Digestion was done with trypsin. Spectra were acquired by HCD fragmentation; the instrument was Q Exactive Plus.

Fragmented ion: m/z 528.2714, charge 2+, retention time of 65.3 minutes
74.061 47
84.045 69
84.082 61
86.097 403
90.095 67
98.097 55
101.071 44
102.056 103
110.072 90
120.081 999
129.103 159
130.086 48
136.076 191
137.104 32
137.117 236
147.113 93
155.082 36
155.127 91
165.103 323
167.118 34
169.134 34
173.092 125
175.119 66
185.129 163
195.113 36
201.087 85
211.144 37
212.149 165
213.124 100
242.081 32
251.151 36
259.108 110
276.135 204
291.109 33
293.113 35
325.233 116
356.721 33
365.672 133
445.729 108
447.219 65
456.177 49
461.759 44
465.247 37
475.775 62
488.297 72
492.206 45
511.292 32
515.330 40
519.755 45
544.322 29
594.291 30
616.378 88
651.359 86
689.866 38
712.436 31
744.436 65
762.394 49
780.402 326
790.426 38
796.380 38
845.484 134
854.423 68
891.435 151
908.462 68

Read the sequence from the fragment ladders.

Converting the precursor at m/z 528.2714 (2+) to neutral mass gives 1054.528 Da.

y ladder as read from the C-terminus, with water plus a proton (19.018) as the base:
y1 155.127: +136.109 = K(+8.01)
y2 212.149: +57.022 = G
y3 325.233: +113.084 = L/I
y4 488.297: +163.064 = Y
y5 651.359: +163.062 = Y
y6 780.402: +129.043 = E
y7 908.462: +128.060 = Q
From the last y ion to the intact peptide (MH+): 147.07 = F

We match the spectrum to FQEYYLGK(+8), calculated mass 1054.521 Da. The mass differences alone cannot distinguish L from I.

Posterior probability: 99%
Ions assigned:
mz,ion
120.081,F immonium
86.097,L/I immonium
780.402,y6
137.117,y1-H2O
276.135,b2
136.076,Y immonium
212.149,y2
891.435,y7-NH3
325.233,y3
259.108,b2-NH3
445.729,y7-H2O²⁺
102.056,E immonium
155.127,y1
651.359,y5
488.297,y4
84.045,E-H2O immonium
908.462,y7
456.177,internal EYY
762.394,y6-H2O
519.755,p-NH3²⁺
101.071,Q immonium
293.113,internal EY